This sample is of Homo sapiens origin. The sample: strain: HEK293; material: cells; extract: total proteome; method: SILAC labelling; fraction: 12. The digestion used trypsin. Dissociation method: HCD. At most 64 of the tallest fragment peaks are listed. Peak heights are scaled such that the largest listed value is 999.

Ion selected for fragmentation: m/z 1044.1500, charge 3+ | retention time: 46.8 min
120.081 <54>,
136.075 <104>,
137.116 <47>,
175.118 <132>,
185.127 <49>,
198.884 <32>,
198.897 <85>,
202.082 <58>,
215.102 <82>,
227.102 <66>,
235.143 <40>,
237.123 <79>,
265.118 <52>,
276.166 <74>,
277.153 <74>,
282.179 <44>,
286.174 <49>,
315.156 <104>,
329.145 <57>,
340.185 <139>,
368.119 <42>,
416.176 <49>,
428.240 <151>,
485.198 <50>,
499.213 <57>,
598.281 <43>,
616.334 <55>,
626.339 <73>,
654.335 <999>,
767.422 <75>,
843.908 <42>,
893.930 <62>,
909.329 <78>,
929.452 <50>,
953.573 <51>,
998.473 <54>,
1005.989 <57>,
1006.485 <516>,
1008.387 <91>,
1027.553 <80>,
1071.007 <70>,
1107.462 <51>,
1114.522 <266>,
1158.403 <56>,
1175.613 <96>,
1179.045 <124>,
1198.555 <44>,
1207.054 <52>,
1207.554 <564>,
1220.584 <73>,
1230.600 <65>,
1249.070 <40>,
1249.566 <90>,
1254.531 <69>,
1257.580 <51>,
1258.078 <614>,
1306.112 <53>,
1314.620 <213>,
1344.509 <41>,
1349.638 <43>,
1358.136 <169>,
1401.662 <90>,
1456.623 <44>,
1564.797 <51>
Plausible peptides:
1. VDNSSLTGESEPQSRSPDFTHEN[Deamidated]PLETR (prob. 70%)
2. VDNSSLTGESEPQ[Deamidated]SRSPDFTHENPLETR (prob. 20%)
The peaks do not settle the modification site.
Protein: Sodium/potassium-transporting ATPase subunit alpha-4 (ATP1A4, Q13733) | Protein positions: 221-248 | Organism: Homo sapiens
Ions assigned for the first candidate:
| m/z | ion |
|---|---|
| 175.118 | y1 |
| 276.166 | y2 |
| 893.930 | y15^2 |
| 1006.485 | y17^2 |
| 1071.007 | y18^2 |
| 1114.522 | y19^2 |
| 1179.045 | y20^2 |
| 1207.554 | y21^2 |
| 1258.078 | y22^2 |
| 1314.620 | y23^2 |
| 1358.136 | y24^2 |
| 1401.662 | y25^2 |
| 215.102 | b2 |
| 329.145 | b3 |
| 416.176 | b4 |
| 1198.555 | y21-H2O^2 |
| 1249.070 | y22-H2O^2 |
| 1249.566 | y22-NH3^2 |
| 1306.112 | y23-NH3^2 |
| 1349.638 | y24-NH3^2 |
| 485.198 | b5-H2O |
| 598.281 | b6-H2O |
| 202.082 | internal-NS |
| 227.102 | internal-EP |
| 120.081 | Imm-F |